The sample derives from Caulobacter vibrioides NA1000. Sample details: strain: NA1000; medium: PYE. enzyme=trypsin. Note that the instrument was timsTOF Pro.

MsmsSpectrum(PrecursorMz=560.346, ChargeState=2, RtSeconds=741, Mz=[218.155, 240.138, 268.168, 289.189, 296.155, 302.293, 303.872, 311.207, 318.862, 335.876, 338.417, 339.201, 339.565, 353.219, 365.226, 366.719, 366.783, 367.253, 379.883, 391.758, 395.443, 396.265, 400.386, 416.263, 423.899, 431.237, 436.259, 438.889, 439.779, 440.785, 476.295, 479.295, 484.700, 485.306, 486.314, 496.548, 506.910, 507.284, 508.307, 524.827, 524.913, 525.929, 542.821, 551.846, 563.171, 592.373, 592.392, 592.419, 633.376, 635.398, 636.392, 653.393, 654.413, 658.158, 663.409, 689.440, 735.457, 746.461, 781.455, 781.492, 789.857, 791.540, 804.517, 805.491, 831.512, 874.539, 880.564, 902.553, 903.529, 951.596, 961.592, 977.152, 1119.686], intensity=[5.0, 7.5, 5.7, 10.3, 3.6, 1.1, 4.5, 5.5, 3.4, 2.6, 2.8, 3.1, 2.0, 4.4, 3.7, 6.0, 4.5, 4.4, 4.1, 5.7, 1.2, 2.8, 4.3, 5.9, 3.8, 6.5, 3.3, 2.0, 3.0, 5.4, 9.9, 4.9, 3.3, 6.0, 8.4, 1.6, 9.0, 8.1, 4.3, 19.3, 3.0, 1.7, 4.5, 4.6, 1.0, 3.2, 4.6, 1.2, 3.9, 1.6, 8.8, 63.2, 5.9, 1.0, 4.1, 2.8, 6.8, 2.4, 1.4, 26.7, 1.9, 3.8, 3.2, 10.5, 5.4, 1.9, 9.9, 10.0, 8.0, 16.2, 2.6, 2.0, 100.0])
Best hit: APAVKPAPVAAK - high, 99%
Modifications: none
Theoretical neutral mass: 1118.6812 Da
Matched intensity: 59%
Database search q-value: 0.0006
Source protein: Uncharacterized protein (CCNA_02219, A0A0H3C9A3)
Protein positions: 219-230
Species: Caulobacter vibrioides
Neutral mass: 1118.677 Da
Residues whose order the peaks leave open: P6-A7, A11-K12
Explained peaks: {"b3": 240.138, "y3": 289.189, "a4": 311.207, "b4": 339.201, "b8^2": 366.719, "b9^2": 416.263, "y9^2": 440.785, "y10^2": 476.295, "y5": 485.306, "y11^2": 524.827, "b7": 635.398, "y7": 653.393, "y8": 781.492, "b9": 831.512, "y9": 880.564, "b10": 902.553, "y10": 951.596, "precursor": 1119.686}